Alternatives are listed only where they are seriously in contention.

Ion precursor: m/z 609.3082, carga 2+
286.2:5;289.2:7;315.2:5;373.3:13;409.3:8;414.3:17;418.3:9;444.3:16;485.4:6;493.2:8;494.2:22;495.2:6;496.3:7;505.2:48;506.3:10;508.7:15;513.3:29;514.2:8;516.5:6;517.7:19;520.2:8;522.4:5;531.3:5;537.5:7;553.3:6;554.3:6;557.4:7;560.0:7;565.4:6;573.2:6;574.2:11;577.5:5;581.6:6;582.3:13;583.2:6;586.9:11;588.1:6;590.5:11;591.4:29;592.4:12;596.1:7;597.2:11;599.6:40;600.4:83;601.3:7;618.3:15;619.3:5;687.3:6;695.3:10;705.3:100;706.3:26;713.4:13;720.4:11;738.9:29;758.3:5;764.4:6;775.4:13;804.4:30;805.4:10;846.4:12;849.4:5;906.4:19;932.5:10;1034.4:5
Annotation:
mz,ion
289.2,y2
418.3,y3
505.2,y4
618.3,y5
705.3,y6
804.4,y7
932.5,y8
531.3,y9++
560.0,y10++
286.2,b3
414.3,b4
513.3,b5
713.4,b7
687.3,y6-H2O
496.3,b5-NH3
582.3,b6-H2O
695.3,b7-H2O
485.4,a5
600.4,prec-H2O++
506.3,y4 isotope
514.2,b5 isotope
619.3,y5 isotope
706.3,y6 isotope
805.4,y7 isotope
Best match: VGEQVSLSENR (99%)
Mods: none
Theoretical neutral mass: 1216.6048 Da
Mass error: -2.4 ppm
Share of listed intensity explained: 52%
Measured neutral mass: 1216.602 Da

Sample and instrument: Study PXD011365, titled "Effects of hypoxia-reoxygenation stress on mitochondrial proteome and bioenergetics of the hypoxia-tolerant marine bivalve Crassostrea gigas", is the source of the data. Species: Magallana gigas. Sample details: material: gill mitochondria; extract: phosphoprotein-enriched mitochondrial proteins. Proteolytic enzyme: trypsin. Fragments were measured at unit resolution, so match them within 0.5 m/z.